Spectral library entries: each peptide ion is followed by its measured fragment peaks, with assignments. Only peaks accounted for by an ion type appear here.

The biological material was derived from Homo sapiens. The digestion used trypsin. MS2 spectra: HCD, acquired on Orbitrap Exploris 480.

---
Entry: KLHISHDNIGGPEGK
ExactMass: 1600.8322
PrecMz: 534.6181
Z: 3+
MZ: [129.10,130.09,147.11,186.12,204.13,416.23,430.23,473.25,487.25,512.25,544.27,657.36,680.84,886.43,1110.51,1223.60]
h: [1.000,0.208,0.188,0.093,0.446,0.150,0.085,0.254,0.083,0.086,0.477,0.093,0.181,0.085,0.106,0.091]
assignment: ["y1-H2O","y1-NH3","y1","y2-H2O","y2","b7²⁺","y4","b8²⁺","y5","y10²⁺","y6","y7","y13²⁺","y9","y11","y12"]
Confidence: 99%

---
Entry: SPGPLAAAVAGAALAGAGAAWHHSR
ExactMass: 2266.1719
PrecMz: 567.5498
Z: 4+
MZ: [129.07,175.12,200.10,262.15,399.21,461.23,525.25,536.27,560.77,617.31,665.36,722.34,764.43,793.39,892.49,921.44,1034.56,1049.50,1120.53]
h: [0.355,0.258,0.371,0.265,0.517,0.407,0.822,0.508,1.000,0.361,0.582,0.544,0.477,0.419,0.420,0.465,0.240,0.417,0.236]
assignment: ["int. AG","y1","int. AGA","y2","y3","y8²⁺","y10²⁺","y4","y11²⁺","y12²⁺","b8","y5","b9","y6","b11","y8","b13","y10","y11"]
Confidence: 98%